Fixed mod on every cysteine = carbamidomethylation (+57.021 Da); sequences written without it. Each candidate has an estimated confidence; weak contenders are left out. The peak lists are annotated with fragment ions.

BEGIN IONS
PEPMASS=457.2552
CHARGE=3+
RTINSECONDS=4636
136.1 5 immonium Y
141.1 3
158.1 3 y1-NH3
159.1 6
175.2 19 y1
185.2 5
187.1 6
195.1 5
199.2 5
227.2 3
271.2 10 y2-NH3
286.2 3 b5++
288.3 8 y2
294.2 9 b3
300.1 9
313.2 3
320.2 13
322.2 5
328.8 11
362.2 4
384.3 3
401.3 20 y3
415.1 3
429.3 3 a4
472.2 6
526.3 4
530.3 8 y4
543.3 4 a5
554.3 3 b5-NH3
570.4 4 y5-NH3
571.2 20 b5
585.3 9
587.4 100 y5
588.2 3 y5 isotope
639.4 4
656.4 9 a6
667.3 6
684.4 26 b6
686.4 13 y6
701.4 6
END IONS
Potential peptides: {"VGHYNLVGEIIR": "99%"}
Modified residues: none
Chemical formula: C62H100N18O17
Explained intensity: 70%
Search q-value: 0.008
Organism: Prymnesium parvum

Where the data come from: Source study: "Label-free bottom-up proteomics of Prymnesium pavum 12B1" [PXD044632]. Source organism: Prymnesium parvum. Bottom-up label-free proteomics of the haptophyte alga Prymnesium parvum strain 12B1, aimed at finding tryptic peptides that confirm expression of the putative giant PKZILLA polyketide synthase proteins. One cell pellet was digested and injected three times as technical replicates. Sample conditions: strain: 12B1; material: lyophilized cell pellet; extract: tryptic peptides (urea/SDS lysate). Protease used: trypsin. Peptides were fragmented with HCD and the spectra were recorded on Orbitrap Fusion. Fragments were measured at unit resolution, so match them within 0.5 m/z.